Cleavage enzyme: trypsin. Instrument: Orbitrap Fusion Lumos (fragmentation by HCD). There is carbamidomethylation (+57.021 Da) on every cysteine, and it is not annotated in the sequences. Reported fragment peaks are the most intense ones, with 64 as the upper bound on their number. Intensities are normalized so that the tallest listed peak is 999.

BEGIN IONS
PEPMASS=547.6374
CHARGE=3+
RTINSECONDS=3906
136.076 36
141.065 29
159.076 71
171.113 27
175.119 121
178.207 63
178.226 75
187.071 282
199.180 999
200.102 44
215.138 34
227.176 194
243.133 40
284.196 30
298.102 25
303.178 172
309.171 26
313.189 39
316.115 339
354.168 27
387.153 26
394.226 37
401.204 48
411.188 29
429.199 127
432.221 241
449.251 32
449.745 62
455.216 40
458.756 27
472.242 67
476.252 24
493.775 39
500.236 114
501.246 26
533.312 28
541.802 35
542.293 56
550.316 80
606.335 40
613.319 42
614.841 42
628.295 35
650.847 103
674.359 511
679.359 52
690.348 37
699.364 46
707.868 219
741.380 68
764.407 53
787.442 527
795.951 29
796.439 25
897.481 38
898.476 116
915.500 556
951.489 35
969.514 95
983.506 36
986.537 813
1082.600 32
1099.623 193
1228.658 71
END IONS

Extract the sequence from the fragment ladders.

The precursor m/z of 547.6374 at charge 3+ translates to a neutral mass of 1639.890 Da.

Starting from water plus a proton (19.018), the y series reads from the C-terminus:
y1 175.119: +156.101 = R
y2 303.178: +128.059 = Q
y3 432.221: +129.043 = E
y 674.359: +242.138 = possibly E + L/I, or K + N (order not shown)
y 787.442: +113.083 = L/I
y 915.500: +128.058 = Q
y 986.537: +71.037 = A
y 1099.623: +113.086 = L/I
y 1228.658: +129.035 = E
Gap from the last y ion to MH+: 412.24 = unidentified residues

We read the b series from the N-terminus, starting from a proton (1.007):
b2 227.176: +226.169 = maybe L/I + L/I
b3 284.196: +57.020 = G

Between the cleavages of b 284.196 and y 1228.658, by the precursor mass: 129.05 = E

Reading, N- to C-terminus: [226.169 Da]GEELAQL[242.138 Da]EQR (unresolved stretches are given as masses). Leu and Ile weigh the same, so both are written L.

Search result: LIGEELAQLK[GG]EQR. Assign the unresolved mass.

226.169 = LI (calculated 226.168)
242.138 = K[GG] (calculated 242.138)
Whole peptide: calculated 1639.889 Da, measured 1639.890.

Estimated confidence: 0.99
Peak identities: internal-GE-28 = 159.08, internal-IG = 171.11, y1 = 175.12, internal-GE = 187.07, a2 = 199.18, internal-AQ = 200.10, internal-EL-28 = 215.14, b2 = 227.18, internal-EL = 243.13, b3 = 284.20, internal-GEE-18 = 298.10, y2 = 303.18, internal-LAQ = 313.19, internal-GEE = 316.12, y5^2 = 394.23, internal-IGEE = 429.20, y3 = 432.22, y6-18^2 = 449.25, y6-17^2 = 449.75, y7^2 = 493.78, y8-17^2 = 541.80, y8^2 = 550.32, y9^2 = 614.84, y4 = 674.36, y10^2 = 679.36, y11-17^2 = 699.36, y11^2 = 707.87, y12^2 = 764.41, y5 = 787.44, y6-18 = 897.48, y6-17 = 898.48, y6 = 915.50, y7-17 = 969.51, y7 = 986.54, y8-17 = 1082.60, y8 = 1099.62, y9 = 1228.66